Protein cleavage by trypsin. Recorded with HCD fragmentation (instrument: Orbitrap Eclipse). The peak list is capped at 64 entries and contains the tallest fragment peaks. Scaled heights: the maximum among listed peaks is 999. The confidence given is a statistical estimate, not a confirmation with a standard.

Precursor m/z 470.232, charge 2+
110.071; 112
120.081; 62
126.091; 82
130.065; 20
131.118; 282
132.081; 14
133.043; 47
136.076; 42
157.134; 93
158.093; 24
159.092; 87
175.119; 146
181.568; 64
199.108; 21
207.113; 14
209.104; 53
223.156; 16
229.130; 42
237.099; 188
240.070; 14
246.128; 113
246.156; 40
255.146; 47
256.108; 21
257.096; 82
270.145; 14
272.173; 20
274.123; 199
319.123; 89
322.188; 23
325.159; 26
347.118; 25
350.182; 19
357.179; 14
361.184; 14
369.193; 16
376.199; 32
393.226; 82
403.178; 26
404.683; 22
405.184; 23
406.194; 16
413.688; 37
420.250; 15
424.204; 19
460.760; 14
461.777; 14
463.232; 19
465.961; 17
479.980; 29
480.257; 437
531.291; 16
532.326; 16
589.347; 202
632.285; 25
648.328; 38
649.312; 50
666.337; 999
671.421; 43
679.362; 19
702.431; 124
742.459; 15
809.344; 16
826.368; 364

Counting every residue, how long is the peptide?
It contains 7 residues.

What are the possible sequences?
LC[Carbamidomethyl]WSFAR - almost certain, 99%

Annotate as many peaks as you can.
immonium F 120.081
immonium C(cam) 133.043
y1-NH3 158.093
immonium W 159.092
y1 175.119
y2-NH3 229.130
a2 246.128
y2 246.156
b2-H2O 256.108
b2 274.123
internal C[Carbamidomethyl]W-CO 319.123
y5-NH3 2+ 325.159
internal C[Carbamidomethyl]W 347.118
y3-NH3 376.199
y3 393.226
y6-H2O 2+ 404.683
y6 2+ 413.688
y4-NH3 463.232
y4 480.257
y5-H2O 648.328
y5-NH3 649.312
y5 666.337
y6-NH3 809.344
y6 826.368